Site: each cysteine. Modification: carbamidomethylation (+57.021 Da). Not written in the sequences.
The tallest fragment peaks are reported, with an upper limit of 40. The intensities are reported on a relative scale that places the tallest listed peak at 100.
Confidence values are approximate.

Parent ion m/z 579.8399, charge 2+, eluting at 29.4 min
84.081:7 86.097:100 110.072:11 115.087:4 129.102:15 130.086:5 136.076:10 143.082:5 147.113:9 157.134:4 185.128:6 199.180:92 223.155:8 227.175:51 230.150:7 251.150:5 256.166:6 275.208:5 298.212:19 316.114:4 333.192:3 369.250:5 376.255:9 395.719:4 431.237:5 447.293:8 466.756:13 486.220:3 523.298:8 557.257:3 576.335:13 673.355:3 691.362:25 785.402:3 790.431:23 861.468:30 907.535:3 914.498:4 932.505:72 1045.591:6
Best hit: LLAAVDEATKK (confident, 99%)
Modified residues: none | Bonds covered: 10 of 10 | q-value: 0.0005 | Source protein: Apolipoprotein A-I (APOA1, A0A452S0P0) | Residues: 252-262
Fragment annotation:
m/z 86.10: immonium L/I
m/z 199.18: a(2)
m/z 932.51: y(9)
m/z 227.18: b(2)
m/z 861.47: y(8)
m/z 691.36: y(6)
m/z 790.43: y(7)
m/z 298.21: b(3)
m/z 129.10: y(1)-H2O
m/z 466.76: y(9)^2+
m/z 576.34: y(5)
m/z 376.26: y(3)
m/z 147.11: y(1)
m/z 447.29: y(4)
m/z 523.30: y(10)^2+
m/z 84.08: immonium K-NH3
m/z 230.15: internal-TK
m/z 1045.59: y(10)
m/z 185.13: internal-LA
m/z 256.17: internal-LAA
m/z 275.21: y(2)
m/z 431.24: y(8)^2+
m/z 143.08: internal-AA
m/z 130.09: y(1)-NH3
m/z 369.25: b(4)
m/z 395.72: y(7)^2+
m/z 316.11: internal-DEA
m/z 115.09: internal-AA-CO
m/z 157.13: internal-LA-CO
m/z 914.50: y(9)-H2O
m/z 673.36: y(6)-H2O

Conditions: Source species: Ursus arctos arctos. Sample details: material: blood plasma (EDTA); extract: 50K MWCO filter permeate. Protease for the digest: trypsin. Spectra from Q Exactive HF, fragmentation method HCD.